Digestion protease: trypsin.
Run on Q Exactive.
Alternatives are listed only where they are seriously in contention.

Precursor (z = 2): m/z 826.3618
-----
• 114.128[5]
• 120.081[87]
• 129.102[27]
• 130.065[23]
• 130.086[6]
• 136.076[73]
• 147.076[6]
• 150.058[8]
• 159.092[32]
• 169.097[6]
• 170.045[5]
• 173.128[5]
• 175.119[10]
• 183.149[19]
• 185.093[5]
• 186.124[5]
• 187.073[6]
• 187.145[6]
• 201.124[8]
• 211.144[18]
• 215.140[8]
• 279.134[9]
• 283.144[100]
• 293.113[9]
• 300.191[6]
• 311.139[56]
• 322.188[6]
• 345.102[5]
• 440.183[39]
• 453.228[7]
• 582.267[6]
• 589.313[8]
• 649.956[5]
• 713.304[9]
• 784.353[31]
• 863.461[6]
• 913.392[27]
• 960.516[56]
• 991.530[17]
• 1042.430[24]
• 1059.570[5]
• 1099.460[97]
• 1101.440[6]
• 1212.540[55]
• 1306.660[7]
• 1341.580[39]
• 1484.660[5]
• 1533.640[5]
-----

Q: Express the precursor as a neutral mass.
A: Computed: 1650.709 Da. Method: (m/z − 1.00728) × 2.

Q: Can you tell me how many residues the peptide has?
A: The peptide is 13 residues long.

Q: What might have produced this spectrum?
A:
1) FYELGEEAMEMFR (99%)

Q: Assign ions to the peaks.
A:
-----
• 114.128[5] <none>
• 120.081[87] <Imm-F>
• 129.102[27] <none>
• 130.065[23] <none>
• 130.086[6] <none>
• 136.076[73] <Imm-Y>
• 147.076[6] <none>
• 150.058[8] <none>
• 159.092[32] <none>
• 169.097[6] <none>
• 170.045[5] <none>
• 173.128[5] <none>
• 175.119[10] <y1>
• 183.149[19] <none>
• 185.093[5] <none>
• 186.124[5] <none>
• 187.073[6] <internal-GE>
• 187.145[6] <none>
• 201.124[8] <none>
• 211.144[18] <none>
• 215.140[8] <none>
• 279.134[9] <none>
• 283.144[100] <a2>
• 293.113[9] <internal-YE>
• 300.191[6] <none>
• 311.139[56] <b2>
• 322.188[6] <y2>
• 345.102[5] <none>
• 440.183[39] <b3>
• 453.228[7] <y3>
• 582.267[6] <y4>
• 589.313[8] <none>
• 649.956[5] <none>
• 713.304[9] <y5>
• 784.353[31] <y6>
• 863.461[6] <none>
• 913.392[27] <y7>
• 960.516[56] <none>
• 991.530[17] <none>
• 1042.430[24] <y8>
• 1059.570[5] <none>
• 1099.460[97] <y9>
• 1101.440[6] <none>
• 1212.540[55] <y10>
• 1306.660[7] <none>
• 1341.580[39] <y11>
• 1484.660[5] <none>
• 1533.640[5] <none>
-----

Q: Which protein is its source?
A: Potassium voltage-gated channel subfamily A member 2 (Kcna2, P63141), residues 115 to 127.

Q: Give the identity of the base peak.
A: At m/z 283.144: a2, corresponding to the first 2 residues (FY), charge 1+, minus CO.

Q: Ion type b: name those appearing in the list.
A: b2 and b3.

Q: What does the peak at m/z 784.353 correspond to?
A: m/z 784.353 is assigned as y6, that is, the last 6 residues (AMEMFR), charge 1+.